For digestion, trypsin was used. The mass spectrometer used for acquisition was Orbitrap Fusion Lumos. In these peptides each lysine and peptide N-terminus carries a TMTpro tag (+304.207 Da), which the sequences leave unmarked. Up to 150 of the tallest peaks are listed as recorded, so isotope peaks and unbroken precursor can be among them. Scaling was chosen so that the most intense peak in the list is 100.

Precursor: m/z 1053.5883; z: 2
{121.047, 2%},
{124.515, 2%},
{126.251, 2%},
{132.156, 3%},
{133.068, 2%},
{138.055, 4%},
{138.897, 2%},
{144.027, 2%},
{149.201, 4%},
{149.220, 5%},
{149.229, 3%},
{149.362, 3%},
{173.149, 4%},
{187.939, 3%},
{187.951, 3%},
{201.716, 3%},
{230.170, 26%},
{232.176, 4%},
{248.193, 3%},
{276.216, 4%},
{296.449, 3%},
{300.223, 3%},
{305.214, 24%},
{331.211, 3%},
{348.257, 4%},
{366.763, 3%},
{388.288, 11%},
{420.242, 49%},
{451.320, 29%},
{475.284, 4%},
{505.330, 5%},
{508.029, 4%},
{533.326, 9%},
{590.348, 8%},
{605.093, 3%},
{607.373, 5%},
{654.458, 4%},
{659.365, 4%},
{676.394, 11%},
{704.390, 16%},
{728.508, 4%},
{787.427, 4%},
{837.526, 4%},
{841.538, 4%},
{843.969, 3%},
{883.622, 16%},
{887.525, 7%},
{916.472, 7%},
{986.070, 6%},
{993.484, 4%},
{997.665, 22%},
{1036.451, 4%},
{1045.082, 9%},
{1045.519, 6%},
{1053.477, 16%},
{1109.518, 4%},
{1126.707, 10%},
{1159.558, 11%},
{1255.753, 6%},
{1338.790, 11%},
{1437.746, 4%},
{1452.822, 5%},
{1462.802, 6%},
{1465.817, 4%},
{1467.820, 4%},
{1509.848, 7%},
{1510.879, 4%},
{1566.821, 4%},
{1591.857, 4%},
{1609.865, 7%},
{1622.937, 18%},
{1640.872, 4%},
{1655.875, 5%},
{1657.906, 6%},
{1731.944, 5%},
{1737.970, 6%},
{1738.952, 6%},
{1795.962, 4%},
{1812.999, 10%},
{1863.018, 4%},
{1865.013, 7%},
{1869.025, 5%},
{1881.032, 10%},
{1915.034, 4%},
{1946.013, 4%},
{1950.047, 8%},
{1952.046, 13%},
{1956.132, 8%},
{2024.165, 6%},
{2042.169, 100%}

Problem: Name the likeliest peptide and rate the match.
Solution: DLGNM(ox)EENKK
ID confidence: high, 99%

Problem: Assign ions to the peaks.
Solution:
ion	m/z
tag ion	305.214
b1	420.242
y1	451.320
a2	505.330
b2	533.326
b3	590.348
a4	676.394
b4	704.390
y8(2+)	787.427
y9(2+)	843.969
y2	883.622
b6-64	916.472
y3	997.665
p-17(2+)	1045.082
b7-64	1045.519
b7	1109.518
y4	1126.707
b8-64	1159.558
y5	1255.753
y6-64	1338.790
y7-64	1452.822
y8-64	1509.848
b9-64	1591.857
y9-64	1622.937